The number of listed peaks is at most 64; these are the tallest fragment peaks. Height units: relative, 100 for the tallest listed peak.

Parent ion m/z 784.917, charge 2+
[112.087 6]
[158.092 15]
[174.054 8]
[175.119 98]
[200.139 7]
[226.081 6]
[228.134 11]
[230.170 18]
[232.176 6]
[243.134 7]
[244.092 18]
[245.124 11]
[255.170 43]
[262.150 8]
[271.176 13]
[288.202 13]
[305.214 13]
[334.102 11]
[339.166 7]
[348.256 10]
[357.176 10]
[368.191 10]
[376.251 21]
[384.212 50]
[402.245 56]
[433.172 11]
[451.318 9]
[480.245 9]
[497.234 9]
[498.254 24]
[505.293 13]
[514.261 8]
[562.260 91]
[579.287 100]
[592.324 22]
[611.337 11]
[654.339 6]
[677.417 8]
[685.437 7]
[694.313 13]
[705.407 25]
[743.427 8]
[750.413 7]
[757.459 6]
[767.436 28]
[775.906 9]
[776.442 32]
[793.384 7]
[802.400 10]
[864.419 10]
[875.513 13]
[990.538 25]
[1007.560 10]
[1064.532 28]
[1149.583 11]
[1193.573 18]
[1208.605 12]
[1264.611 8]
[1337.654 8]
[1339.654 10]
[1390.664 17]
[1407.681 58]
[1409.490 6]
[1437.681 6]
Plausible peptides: {"[TMTpro]-AESLAVDW[Dioxidation]VSR": 0.90}
Modified residues: a TMTpro tag on the N-terminus and dioxidation on W8
Calculated monoisotopic mass: 1567.8167 Da
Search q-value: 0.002
Species: Mus musculus
Residues the ladder does not order: none
Fragment matches: 112.087 [immonium R-NH3], 158.092 [y1-NH3], 175.119 [y1], 245.124 [y2-NH3], 262.150 [y2], 305.214 [tag ion], 334.102 [internal DW[Dioxidation]], 348.256 [a1], 376.251 [b1], 433.172 [internal VDW[Dioxidation]], 480.245 [y8-H2O++], 505.293 [b2], 562.260 [y4-NH3], 579.287 [y4], 592.324 [b3], 677.417 [a4], 694.313 [y5], 705.407 [b4], 775.906 [precursor-H2O++], 776.442 [b5], 793.384 [y6], 864.419 [y7], 875.513 [b6], 990.538 [b7], 1064.532 [y9], 1193.573 [y10], 1208.605 [b8]

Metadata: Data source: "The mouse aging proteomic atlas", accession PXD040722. The sample originates from Mus musculus. Sample conditions: strain: C57BL/6J; genotype: wild type; mixed in run: ages 6, 15, 24 and 30 months. Protease: trypsin. Instrument for these spectra: Orbitrap Fusion Lumos.